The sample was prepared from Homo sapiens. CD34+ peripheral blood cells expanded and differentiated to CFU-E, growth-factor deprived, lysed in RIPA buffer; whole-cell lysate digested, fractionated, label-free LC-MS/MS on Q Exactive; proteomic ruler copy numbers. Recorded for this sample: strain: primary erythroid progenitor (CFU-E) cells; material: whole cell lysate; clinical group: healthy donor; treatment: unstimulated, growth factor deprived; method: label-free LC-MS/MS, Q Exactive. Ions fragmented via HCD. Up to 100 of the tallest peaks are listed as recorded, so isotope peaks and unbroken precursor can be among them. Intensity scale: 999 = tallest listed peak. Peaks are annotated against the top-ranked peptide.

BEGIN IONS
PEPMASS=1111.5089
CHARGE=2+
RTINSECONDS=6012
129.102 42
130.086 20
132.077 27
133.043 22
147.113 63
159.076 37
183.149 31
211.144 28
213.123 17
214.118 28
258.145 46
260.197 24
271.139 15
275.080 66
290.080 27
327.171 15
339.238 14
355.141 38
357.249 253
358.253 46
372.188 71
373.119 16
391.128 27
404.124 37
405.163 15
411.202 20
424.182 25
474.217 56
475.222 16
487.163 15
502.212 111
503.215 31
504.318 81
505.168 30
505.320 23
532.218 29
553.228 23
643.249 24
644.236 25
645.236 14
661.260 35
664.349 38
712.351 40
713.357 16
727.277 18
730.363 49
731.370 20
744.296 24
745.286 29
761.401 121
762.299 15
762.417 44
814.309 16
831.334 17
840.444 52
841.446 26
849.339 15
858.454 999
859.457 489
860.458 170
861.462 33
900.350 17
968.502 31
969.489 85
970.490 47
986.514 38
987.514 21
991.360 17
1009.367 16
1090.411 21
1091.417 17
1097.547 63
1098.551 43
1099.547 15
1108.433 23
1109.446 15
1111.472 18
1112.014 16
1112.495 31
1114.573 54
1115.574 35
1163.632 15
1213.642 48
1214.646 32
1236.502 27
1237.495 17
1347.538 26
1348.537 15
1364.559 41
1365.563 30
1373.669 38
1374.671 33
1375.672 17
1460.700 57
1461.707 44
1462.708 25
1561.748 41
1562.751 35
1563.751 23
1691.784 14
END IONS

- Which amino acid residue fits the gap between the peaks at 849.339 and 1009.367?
  The observed gap, 160.028, agrees with the residue mass of cysteine (C) with carbamidomethylation, 160.031.

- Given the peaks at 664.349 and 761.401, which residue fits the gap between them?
  The separation is 97.052, consistent with proline (P) at residue mass 97.053.

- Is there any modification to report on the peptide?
  Yes, carbamidomethylation on C5, carbamidomethylation on C9 and carbamidomethylation on C15.

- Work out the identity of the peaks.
  y1 +K: 147.113
y2 +L: 260.197
y3 +P: 357.249
y4 +F: 504.318
y5 +C[Carbamidomethyl]: 664.349
y6 +P: 761.401
y7 +P: 858.454
y8 +Q: 986.514
y9 +Q: 1114.573
y10 +V: 1213.642
y11 +C[Carbamidomethyl]: 1373.669
y12 +S: 1460.700
y13 +T: 1561.748
b2 +TG: 159.076
b3 +V: 258.145
b4 +N: 372.188
b5 +C[Carbamidomethyl]: 532.218
b6 +E: 661.260
b8 +TS: 849.339
b9 +C[Carbamidomethyl]: 1009.367
b10 +V: 1108.433
b11 +Q: 1236.502
b12 +Q: 1364.559
y1-H2O: 129.102
y1-NH3: 130.086
y3-H2O: 339.238
y8-NH3: 969.489
y9-NH3: 1097.547
b6-H2O: 643.249
b6-NH3: 644.236
b7-H2O: 744.296
b7-NH3: 745.286
b8-H2O: 831.334
b9-H2O: 991.360
b12-NH3: 1347.538
PL-CO internal: 183.149
PL internal: 211.144
VN internal: 214.118
GVN internal: 271.139
NC[Carbamidomethyl] internal: 275.080
C[Carbamidomethyl]E internal: 290.080
PPC[Carbamidomethyl] internal: 355.141
C[Carbamidomethyl]ET-H2O internal: 373.119
C[Carbamidomethyl]ET internal: 391.128
NC[Carbamidomethyl]E internal: 404.124
PPC[Carbamidomethyl]F internal: 502.212
NC[Carbamidomethyl]ET internal: 505.168
PPC[Carbamidomethyl]FPL internal: 712.351
immonium C(cam): 133.043
y3+i: 358.253
PPC[Carbamidomethyl]F internal+i: 503.215
y4+i: 505.320
b6-NH3+i: 645.236
PPC[Carbamidomethyl]FPL internal+i: 713.357
y7+i: 859.457
y7+2i: 860.458
y7+3i: 861.462
y8-NH3+i: 970.490
y8+i: 987.514
y9-NH3+i: 1098.551
y9-NH3+2i: 1099.547
b10+i: 1109.446
y9+i: 1115.574
y10+i: 1214.646
b11+i: 1237.495
b12-NH3+i: 1348.537
b12+i: 1365.563
y11+i: 1374.671
y11+2i: 1375.672
y12+i: 1461.707
y12+2i: 1462.708
y13+i: 1562.751
y13+2i: 1563.751

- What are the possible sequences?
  {"TGVNC[Carbamidomethyl]ETSC[Carbamidomethyl]VQQPPC[Carbamidomethyl]FPLK": "99%"}

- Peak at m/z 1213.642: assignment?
  The ion at m/z 1213.642 is y10, corresponding to the last 10 residues (VQQPPCFPLK), charge 1+.

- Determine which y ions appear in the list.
  y1, y2, y3, y4, y5, y6, y7, y8, y9, y10, y11, y12 and y13.

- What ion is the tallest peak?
  The m/z 858.454 peak is y7, meaning the last 7 residues (PPCFPLK), charge 1+.